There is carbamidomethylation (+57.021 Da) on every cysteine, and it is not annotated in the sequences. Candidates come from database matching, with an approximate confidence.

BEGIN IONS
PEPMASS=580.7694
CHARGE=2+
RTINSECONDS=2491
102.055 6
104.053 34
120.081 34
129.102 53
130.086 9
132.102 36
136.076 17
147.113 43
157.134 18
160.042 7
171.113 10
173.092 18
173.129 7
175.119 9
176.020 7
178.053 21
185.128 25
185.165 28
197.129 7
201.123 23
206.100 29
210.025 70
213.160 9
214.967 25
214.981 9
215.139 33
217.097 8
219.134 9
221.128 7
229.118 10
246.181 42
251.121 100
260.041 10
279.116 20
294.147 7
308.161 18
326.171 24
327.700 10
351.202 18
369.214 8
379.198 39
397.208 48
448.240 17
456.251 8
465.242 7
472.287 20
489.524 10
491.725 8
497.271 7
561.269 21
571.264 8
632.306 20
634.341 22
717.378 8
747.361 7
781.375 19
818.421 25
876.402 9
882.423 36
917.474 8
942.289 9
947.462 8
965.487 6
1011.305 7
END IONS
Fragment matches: immonium M (104.053) | immonium F (120.081) | y1-H2O (129.102) | y1-NH3 (130.086) | y1 (147.113) | y2 (246.181) | a2 (251.121) | b2 (279.116) | y4 (448.240) | y6 (634.341) | y7-CH4SO (717.378) | y7 (781.375) | y8-CH4SO (818.421) | y8 (882.423) | y9-CH4SO (965.487)
Putative IDs:
  MFTM[Oxidation]SVSDVK: 99%
PTMs: oxidation on M4 | Calculated monoisotopic mass: 1159.5253 Da | Error: -0.9 ppm | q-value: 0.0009 | Protein match: Rho GTPase-activating protein 42 (Arhgap42, B2RQE8) | Protein positions: 263-272 | Species: Mus musculus | Precursor neutral mass: 1159.524 Da | Stretches of unproven order: M1-F2, S5-V6, S7-D8

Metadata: The origin of the sample is Mus musculus. Experimental condition: strain: mHippoE-2; material: hippocampal cell line lysate; extract: RNA pulldown, streptavidin-agarose, biotin elution. Protein digestion was performed with trypsin. MS instrument: Q Exactive HF.